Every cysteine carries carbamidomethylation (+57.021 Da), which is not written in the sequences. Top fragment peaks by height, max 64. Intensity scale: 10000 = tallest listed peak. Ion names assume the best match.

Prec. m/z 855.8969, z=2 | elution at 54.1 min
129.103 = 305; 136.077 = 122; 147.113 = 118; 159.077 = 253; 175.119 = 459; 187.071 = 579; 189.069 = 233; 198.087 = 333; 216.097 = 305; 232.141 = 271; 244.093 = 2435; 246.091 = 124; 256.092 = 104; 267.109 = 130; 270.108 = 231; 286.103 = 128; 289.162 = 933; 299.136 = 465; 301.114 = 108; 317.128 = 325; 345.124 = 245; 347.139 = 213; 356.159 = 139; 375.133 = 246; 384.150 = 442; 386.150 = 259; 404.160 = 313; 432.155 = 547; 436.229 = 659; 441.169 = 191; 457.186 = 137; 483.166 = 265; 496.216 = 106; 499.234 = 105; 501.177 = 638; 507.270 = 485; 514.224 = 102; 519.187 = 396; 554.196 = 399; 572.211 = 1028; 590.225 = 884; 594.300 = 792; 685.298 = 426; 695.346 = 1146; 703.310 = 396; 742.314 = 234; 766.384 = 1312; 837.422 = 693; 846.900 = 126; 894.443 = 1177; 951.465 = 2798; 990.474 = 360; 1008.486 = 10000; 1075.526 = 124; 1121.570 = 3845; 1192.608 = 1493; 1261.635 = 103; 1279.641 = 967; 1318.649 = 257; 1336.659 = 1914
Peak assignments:
ion	m/z
a2	159.077
y1	175.119
b2	187.071
GM internal	189.069
a3	216.097
y2	232.141
b3	244.093
GMG internal	246.091
y3	289.162
AGMG internal	317.128
a4	347.139
b4	375.133
a5	404.160
b5	432.155
y4	436.229
b6-H2O	501.177
y5	507.270
b6	519.187
b7-H2O	572.211
b7	590.225
y6	594.300
b8-H2O	685.298
y7	695.346
b8	703.310
b9-H2O	742.314
y8	766.384
y9	837.422
prec-H2O++	846.900
y10	894.443
y11	951.465
y12-H2O	990.474
y12	1008.486
y13	1121.570
y14	1192.608
y15-H2O	1261.635
y15	1279.641
y16-H2O	1318.649
y16	1336.659
Shortlist:
1. DAGMGSALGGGAATSAFGGR, 0.99
Mods: none; Chemical formula: C69H111N23O26S; Calculated monoisotopic mass: 1709.7791 Da; Matched intensity: 90%; Cleavages seen: 18 of 19; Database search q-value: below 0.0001; Organism: Myxococcus xanthus; Precursor neutral mass: 1709.779 Da

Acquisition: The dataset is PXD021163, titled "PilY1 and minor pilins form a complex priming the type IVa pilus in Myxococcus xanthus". The sample was prepared from Myxococcus xanthus DK 1622. Recorded for this sample: strain: DK1622 derivative. Protein digestion was performed with trypsin. The instrument was Q Exactive.